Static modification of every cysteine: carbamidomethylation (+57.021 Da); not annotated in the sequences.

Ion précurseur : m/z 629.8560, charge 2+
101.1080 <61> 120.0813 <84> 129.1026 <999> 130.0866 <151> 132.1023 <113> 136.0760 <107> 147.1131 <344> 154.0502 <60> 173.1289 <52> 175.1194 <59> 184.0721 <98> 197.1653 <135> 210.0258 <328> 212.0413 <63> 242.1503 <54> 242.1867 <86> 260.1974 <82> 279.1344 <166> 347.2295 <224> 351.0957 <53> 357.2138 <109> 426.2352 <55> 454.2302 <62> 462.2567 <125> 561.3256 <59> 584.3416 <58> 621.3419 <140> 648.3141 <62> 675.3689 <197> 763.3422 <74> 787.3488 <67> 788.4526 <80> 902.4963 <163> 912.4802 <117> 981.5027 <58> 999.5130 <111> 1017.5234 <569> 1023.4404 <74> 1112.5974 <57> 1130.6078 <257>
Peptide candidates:
1) KIDNINVDSIK (prob. 99%)
Mods: none; Error: +3.6 ppm; Explained intensity: 71%; Cleavage: one end was not made by the enzyme; Residues whose order the peaks leave open: none
Marked peaks: a(1) at 101.1080; y(1)-18 at 129.1026; y(1)-17 at 130.0866; y(1) at 147.1131; b(2) at 242.1867; y(2) at 260.1974; y(3) at 347.2295; b(3) at 357.2138; b(4)-17 at 454.2302; y(4) at 462.2567; y(5) at 561.3256; b(5) at 584.3416; prec-17^2 at 621.3419; y(6) at 675.3689; y(7) at 788.4526; y(8) at 902.4963; b(8) at 912.4802; b(9)-18 at 981.5027; b(9) at 999.5130; y(9) at 1017.5234; b(10) at 1112.5974; y(10) at 1130.6078

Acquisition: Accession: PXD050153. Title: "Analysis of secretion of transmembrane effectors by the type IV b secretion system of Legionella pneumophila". The sample analysed here came from Legionella pneumophila. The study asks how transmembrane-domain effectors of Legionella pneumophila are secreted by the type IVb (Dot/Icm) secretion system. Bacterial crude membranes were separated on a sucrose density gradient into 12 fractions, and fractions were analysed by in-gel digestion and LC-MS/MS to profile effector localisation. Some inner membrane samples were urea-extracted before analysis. Proteolysis was carried out with trypsin. Instrument: Q Exactive (fragmentation by HCD).